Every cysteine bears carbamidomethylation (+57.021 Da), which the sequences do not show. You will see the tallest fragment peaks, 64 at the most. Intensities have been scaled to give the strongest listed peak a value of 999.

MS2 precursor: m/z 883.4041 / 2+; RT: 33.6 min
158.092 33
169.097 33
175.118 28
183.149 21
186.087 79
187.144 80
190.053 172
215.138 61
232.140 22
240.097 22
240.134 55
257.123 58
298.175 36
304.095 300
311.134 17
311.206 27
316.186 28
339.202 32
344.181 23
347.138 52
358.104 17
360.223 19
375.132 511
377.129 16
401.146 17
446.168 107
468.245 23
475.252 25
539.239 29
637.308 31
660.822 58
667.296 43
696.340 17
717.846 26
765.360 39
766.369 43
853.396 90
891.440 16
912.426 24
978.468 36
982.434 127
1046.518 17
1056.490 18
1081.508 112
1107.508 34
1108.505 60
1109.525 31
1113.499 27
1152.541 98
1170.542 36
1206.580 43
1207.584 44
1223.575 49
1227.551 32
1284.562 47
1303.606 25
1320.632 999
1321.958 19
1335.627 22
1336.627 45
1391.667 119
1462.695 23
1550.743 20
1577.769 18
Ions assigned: 175.118 (y1 +R); 232.140 (y2 +G); 539.239 (y4 +CF); 667.296 (y5 +Q); 766.369 (y6 +V); 853.396 (y7 +S); 982.434 (y8 +E); 1081.508 (y9 +V); 1152.541 (y10 +A); 1223.575 (y11 +A); 1320.632 (y12 +P); 660.822 (y12²⁺); 1391.667 (y13 +A); 696.340 (y13²⁺); 1462.695 (y14 +A); 190.053 (b1 +(ac)-M(ox)); 304.095 (b2 +N); 375.132 (b3 +A); 446.168 (b4 +A); 1227.551 (b12); 158.092 (y1-NH3); 1303.606 (y12-NH3); 240.097 (b2-CH4SO); 311.134 (b3-CH4SO); 358.104 (b3-NH3); 347.138 (a3); 169.097 (internal AP); 186.087 (internal NA); 240.134 (internal AAP); 257.123 (internal NAA); 339.202 (internal PAAV); 468.245 (internal PAAVE)
Interpretation: (ac)-M(ox)NAAPAAVESVQCFGR
Estimated confidence: almost certain, 99%
PTMs: acetylation on the N-terminus and oxidation on M1 | Calculated monoisotopic mass: 1764.7923 Da | Precursor mass error: +0.7 ppm | Cleavages seen: 14 of 15 | Protein: 40S ribosomal protein S16 (LOC104212299, A0A1U7VDB6) | Residues whose order the peaks leave open: C13-F14

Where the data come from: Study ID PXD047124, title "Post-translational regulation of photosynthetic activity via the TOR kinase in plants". Sample source (organism): Nicotiana benthamiana. Recorded for this sample: material: leaf; treatment: biotin labelling; extract: streptavidin enrichment of biotinylated proteins. The digesting enzyme was trypsin. Tandem mass spectra were obtained on Q Exactive by means of HCD fragmentation.